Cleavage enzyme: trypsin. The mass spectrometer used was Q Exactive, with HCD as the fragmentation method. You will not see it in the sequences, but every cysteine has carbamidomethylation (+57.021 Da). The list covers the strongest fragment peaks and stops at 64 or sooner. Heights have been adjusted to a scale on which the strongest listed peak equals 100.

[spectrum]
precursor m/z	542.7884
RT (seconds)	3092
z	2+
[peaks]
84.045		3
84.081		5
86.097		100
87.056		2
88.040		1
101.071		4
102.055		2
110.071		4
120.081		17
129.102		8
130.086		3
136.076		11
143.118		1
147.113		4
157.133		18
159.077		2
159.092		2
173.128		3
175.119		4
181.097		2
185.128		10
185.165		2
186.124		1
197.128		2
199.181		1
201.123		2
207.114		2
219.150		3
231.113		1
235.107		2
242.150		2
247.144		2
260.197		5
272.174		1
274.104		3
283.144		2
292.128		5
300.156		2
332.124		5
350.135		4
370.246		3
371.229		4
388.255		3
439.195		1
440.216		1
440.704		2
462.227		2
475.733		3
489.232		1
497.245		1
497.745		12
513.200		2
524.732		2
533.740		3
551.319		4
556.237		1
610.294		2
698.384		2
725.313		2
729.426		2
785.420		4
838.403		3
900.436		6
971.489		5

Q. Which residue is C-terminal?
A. It is lysine (K).

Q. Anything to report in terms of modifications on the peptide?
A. Modifications to report: none.

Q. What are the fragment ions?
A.
immonium Q-NH3	84.045
immonium K-NH3	84.081
immonium L/I	86.097
immonium D	88.040
immonium Q	101.071
immonium F	120.081
y1-H2O	129.102
y1-NH3	130.086
immonium Y	136.076
y1	147.113
a2	157.133
b2	185.128
internal-SF-CO	207.114
internal-SF	235.107
internal-QL	242.150
y2	260.197
internal-ADS	274.104
internal-YQ	292.128
b3	300.156
internal-DSF-H2O	332.124
internal-DSF	350.135
y3-H2O	370.246
y3-NH3	371.229
y3	388.255
internal-FYQ	439.195
internal-DSFY	513.200
y4	551.319
y5	698.384
y6	785.420
y8	971.489

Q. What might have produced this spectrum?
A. IADSFYQLK
Confidence: 99%